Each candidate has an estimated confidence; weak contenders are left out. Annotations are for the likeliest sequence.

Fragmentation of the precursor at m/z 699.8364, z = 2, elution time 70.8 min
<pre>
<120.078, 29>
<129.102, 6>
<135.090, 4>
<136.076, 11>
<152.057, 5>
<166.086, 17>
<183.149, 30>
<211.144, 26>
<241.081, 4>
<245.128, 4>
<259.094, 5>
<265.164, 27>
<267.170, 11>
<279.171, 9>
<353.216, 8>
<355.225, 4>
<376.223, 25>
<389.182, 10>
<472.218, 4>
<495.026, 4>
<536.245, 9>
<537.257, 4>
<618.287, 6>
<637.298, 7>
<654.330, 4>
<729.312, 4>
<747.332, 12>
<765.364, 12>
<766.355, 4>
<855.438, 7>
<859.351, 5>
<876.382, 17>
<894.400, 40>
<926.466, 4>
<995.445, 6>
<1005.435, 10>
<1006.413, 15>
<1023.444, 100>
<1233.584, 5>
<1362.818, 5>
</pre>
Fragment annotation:
- 136.08: Imm-Y
- 166.09: y1
- 183.15: internal-PL-CO
- 211.14: internal-PL
- 241.08: internal-EE-H2O
- 245.13: b2
- 259.09: internal-EE
- 279.17: y2
- 376.22: y3
- 389.18: internal-PYQ
- 618.29: internal-PYQTQ
- 637.30: b5
- 747.33: internal-PYQTQE
- 765.36: b6
- 876.38: b7-H2O
- 894.40: b7
- 995.45: a8
- 1005.44: b8-H2O
- 1006.41: b8-NH3
- 1023.44: b8
- 1233.58: b10
Proposed peptide: FPYQTQEEPLF, high
Modifications: none
Share of listed intensity explained: 71%
Bonds covered: 7 of 10
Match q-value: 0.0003
Protein's organism: Homo sapiens
Order not shown by the fragments: F1-P2, Y3-T5

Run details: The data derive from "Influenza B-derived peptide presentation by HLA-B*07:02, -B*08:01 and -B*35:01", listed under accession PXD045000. Taxon: Homo sapiens. Experimental condition: strain: C1R.B*35:01; material: B-lymphoblastoid cells; genotype: transfected with HLA-B*35:01; treatment: uninfected; extract: HLA class I peptides immunopurified with W6/32 antibody; fraction: pool 8. Enzyme: none (no digestion step). Tandem mass spectra were obtained on Q Exactive.